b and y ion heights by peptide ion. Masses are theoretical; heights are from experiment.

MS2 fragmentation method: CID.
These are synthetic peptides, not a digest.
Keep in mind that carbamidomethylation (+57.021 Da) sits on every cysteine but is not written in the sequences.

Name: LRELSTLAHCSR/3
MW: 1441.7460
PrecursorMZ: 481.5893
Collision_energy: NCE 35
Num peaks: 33
175.119 36 y1
200.121 3 b3^2
211.594 9 y3^2
256.663 2 b4^2
262.151 169 y2
270.192 31 b2
280.124 548 y4^2
300.179 12 b5^2
315.642 277 y5^2
350.703 18 b6^2
372.185 135 y6^2
399.235 44 b3
407.245 29 b7^2
422.182 740 y3
442.764 28 b8^2
466.224 32 y8^2
511.293 138 b9^2
512.319 94 b4
522.766 29 y9^2
559.241 999 y4
587.288 67 y10^2
591.308 247 b10^2
599.351 165 b5
630.278 645 y5
634.824 30 b11^2
665.338 34 y11^2
700.399 436 b6
743.362 65 y6
813.483 268 b7
844.409 8 y7
884.520 365 b8
931.441 7 y8
1021.579 7 b9

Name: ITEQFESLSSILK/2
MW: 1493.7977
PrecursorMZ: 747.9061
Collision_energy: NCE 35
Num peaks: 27
215.139 24 b2
260.197 314 y2
344.182 40 b3
373.281 198 y3
374.234 55 y7^2
460.313 499 y4
472.240 191 b4
512.290 68 y9^2
547.345 877 y5
576.319 77 y10^2
619.309 290 b5
640.840 331 y11^2
660.429 373 y6
691.364 336 y12^2
747.461 2 y7
748.351 2 b6
835.383 109 b7
876.504 999 y8
948.467 253 b8
1023.572 938 y9
1035.499 116 b9
1122.531 68 b10
1151.631 375 y10
1235.615 131 b11
1280.673 318 y11
1348.699 143 b12
1381.721 56 y12

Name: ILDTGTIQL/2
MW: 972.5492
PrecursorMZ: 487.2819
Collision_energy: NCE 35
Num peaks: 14
227.175 140 b2
260.160 200 y2
342.202 144 b3
373.245 368 y3
443.250 904 b4
474.292 82 y4
500.271 45 b5
531.314 52 y5
601.319 268 b6
632.361 66 y6
714.403 278 b7
747.388 71 y7
842.462 999 b8
860.472 56 y8

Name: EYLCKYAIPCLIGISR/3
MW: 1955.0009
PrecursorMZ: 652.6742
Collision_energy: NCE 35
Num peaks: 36
262.151 17 y2
273.174 4 y5^2
293.113 8 b2
329.716 3 y6^2
375.235 24 y3
406.197 8 b3
429.197 1 b6^2
432.257 111 y4
458.258 999 y8^2
464.715 13 b7^2
514.800 29 y9^2
521.257 92 b8^2
545.341 84 y5
550.318 2 y10^2
566.228 28 b4
569.784 12 b9^2
631.850 14 y11^2
658.425 41 y6
694.323 13 b5
695.897 19 y12^2
706.341 23 b11^2
762.883 58 b12^2
775.913 60 y13^2
791.394 37 b13^2
818.455 27 y7
832.455 74 y14^2
847.936 36 b14^2
857.386 1 b6
891.452 21 b15^2
915.508 358 y8
928.423 50 b7
1028.592 5 y9
1041.507 288 b8
1099.629 1 y10
1138.560 1 b9
1411.675 1 b11

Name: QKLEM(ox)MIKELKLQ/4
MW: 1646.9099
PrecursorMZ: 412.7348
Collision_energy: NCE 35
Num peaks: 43
129.084 172 b2^2
147.076 106 y1
194.631 3 y3^2
250.147 7 b4^2
251.173 19 y4^2
253.497 7 y6^3
257.161 8 b2
260.160 144 y2
291.192 21 y7^3
315.695 447 y5^2
323.665 21 b5^2
334.872 92 y8^3
340.186 56 b8^3
370.245 53 b3
379.742 223 y6^2
383.200 68 b9^3
383.884 299 y9^3
388.255 999 y3
389.185 53 b6^2
420.895 21 b10^3
436.284 271 y7^2
445.727 51 b7^2
463.593 18 b11^3
464.593 167 y11^3
499.287 27 b4
501.288 638 b12^3
501.340 638 y4
501.804 979 y8^2
507.291 401 y12^3
509.775 77 b8^2
574.296 11 b9^2
575.322 378 y9^2
630.382 327 y5
639.843 66 y10^2
646.323 6 b5
694.886 26 b11^2
696.385 145 y11^2
758.477 29 y6
760.433 39 y12^2
777.363 5 b6
871.561 3 y7
890.447 30 b7
1002.602 1 y8